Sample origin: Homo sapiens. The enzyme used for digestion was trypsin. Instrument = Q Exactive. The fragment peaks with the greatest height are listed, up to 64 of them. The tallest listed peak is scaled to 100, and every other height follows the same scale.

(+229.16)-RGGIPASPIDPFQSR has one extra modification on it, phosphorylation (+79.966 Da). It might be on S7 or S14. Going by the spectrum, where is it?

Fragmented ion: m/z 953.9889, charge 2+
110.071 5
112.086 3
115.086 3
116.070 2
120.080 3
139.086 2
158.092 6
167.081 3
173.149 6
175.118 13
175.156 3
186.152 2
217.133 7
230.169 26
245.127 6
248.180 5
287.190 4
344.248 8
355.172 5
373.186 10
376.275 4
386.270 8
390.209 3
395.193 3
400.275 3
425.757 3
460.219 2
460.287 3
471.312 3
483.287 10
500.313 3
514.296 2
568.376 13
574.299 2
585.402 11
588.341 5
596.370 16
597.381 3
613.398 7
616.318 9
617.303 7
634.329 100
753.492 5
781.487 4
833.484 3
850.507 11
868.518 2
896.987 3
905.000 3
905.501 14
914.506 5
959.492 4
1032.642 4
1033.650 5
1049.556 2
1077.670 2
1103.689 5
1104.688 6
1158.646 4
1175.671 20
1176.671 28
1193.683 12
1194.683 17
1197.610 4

S7 accounts for y3 at 390.209, y5 at 634.329 and y8 at 959.492, which S14 cannot do. S7 is the site: (+229.16)-RGGIPAS(+79.97)PIDPFQSR.

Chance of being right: 99%
Peaks accounted for: 112.086 -> immonium R-NH3; 120.080 -> immonium F; 158.092 -> y1-NH3; 175.118 -> y1; 230.169 -> tag ion; 245.127 -> y2-NH3; 373.186 -> y3-NH3; 386.270 -> b1; 390.209 -> y3; 425.757 -> b7-H3PO4(2+); 460.219 -> internal PFQS; 483.287 -> b3-NH3; 500.313 -> b3; 585.402 -> a4; 588.341 -> b10-H3PO4(2+); 596.370 -> b4-NH3; 613.398 -> b4; 616.318 -> y5-H2O; 617.303 -> y5-NH3; 634.329 -> y5; 753.492 -> a6; 781.487 -> b6; 850.507 -> b7-H3PO4; 905.000 -> prec-H3PO4(2+); 959.492 -> y8; 1175.671 -> b10-H3PO4; 1176.671 -> b10-H3PO4+i